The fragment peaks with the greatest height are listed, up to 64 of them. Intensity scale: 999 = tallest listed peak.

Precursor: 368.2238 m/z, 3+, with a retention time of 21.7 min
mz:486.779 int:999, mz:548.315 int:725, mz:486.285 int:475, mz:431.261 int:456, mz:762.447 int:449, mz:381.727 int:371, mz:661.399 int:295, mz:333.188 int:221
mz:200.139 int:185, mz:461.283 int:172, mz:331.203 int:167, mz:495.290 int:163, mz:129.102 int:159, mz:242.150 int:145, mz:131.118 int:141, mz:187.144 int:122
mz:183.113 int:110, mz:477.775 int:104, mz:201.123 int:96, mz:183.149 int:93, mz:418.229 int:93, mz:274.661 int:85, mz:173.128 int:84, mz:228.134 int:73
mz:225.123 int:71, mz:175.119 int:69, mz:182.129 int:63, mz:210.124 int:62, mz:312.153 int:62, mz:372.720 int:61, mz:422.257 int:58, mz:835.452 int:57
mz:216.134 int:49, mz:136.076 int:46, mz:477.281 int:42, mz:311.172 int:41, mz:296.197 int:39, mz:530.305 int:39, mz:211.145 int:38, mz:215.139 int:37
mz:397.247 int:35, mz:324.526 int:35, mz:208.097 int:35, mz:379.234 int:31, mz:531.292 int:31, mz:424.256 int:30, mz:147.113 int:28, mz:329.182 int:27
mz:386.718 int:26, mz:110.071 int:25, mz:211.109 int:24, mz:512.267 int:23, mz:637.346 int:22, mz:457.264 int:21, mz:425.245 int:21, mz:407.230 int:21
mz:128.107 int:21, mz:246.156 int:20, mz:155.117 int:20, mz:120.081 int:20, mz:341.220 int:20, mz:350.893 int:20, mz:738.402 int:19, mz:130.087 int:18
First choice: IQVTISKSAR, probability 99%
Formula: C47H87N15O15; Precursor mass error: -0.9 ppm; Observed mass: 1101.650 Da; Order not fixed by the main ion series: none
Peak assignments:
mz,ion
175.119,y1
246.156,y2
333.188,y3
461.283,y4
548.315,y5
274.661,y5 2+
661.399,y6
331.203,y6 2+
762.447,y7
381.727,y7 2+
431.261,y8 2+
495.290,y9 2+
242.150,b2
341.220,b3
530.305,y5-H2O
531.292,y5-NH3
372.720,y7-H2O 2+
422.257,y8-H2O 2+
486.285,y9-H2O 2+
486.779,y9-NH3 2+
225.123,b2-NH3
424.256,b4-H2O
173.128,internal VT-CO
183.113,internal VT-H2O
187.144,internal TI-CO
200.139,internal QV-CO
201.123,internal VT
215.139,internal TI
216.134,internal SK
228.134,internal QV
311.172,internal QVT-H2O
329.182,internal QVT

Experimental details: The sample: run type: standard. Fragmentation method: HCD. Material: synthetic peptides.